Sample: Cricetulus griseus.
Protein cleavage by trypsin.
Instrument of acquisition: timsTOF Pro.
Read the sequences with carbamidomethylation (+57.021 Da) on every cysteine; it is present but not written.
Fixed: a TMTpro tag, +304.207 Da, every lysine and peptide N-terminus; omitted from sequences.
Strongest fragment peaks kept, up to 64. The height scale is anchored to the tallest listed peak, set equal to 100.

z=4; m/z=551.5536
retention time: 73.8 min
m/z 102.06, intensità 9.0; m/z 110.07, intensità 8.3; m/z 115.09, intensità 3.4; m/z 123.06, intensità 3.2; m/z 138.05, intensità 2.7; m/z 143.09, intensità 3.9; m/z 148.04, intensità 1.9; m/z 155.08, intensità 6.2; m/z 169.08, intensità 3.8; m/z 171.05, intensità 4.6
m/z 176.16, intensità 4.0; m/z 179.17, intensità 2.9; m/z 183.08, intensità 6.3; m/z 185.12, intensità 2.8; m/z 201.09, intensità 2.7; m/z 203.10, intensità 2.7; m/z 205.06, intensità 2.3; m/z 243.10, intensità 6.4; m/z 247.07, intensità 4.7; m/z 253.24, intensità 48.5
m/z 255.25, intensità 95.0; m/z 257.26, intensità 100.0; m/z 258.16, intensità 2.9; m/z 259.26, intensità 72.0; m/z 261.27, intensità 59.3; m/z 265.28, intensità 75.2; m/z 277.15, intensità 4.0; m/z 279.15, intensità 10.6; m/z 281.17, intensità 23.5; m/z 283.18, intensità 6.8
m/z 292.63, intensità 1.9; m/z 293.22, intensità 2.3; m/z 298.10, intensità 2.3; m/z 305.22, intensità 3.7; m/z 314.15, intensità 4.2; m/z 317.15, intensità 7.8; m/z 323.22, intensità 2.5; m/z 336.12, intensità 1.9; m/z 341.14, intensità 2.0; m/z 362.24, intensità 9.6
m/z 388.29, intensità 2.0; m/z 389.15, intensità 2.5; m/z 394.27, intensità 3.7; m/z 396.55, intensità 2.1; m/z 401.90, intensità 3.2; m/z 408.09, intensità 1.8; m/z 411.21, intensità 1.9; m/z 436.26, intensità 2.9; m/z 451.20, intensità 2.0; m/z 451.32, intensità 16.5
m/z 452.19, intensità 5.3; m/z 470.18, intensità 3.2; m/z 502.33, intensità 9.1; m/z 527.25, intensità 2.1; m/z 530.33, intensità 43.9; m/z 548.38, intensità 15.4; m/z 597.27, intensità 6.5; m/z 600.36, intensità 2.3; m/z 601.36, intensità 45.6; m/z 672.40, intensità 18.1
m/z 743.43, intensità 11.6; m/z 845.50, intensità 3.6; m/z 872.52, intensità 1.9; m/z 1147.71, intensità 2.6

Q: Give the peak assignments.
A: 451.32 [y1] | 548.38 [y2] | 845.50 [y5] | 362.24 [b1] | 530.33 [b3] | 601.36 [b4] | 672.40 [b5] | 743.43 [b6] | 502.33 [a3] | 102.06 [E immonium]

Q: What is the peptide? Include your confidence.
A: GPAAAAQGEATEPAEPK, 99%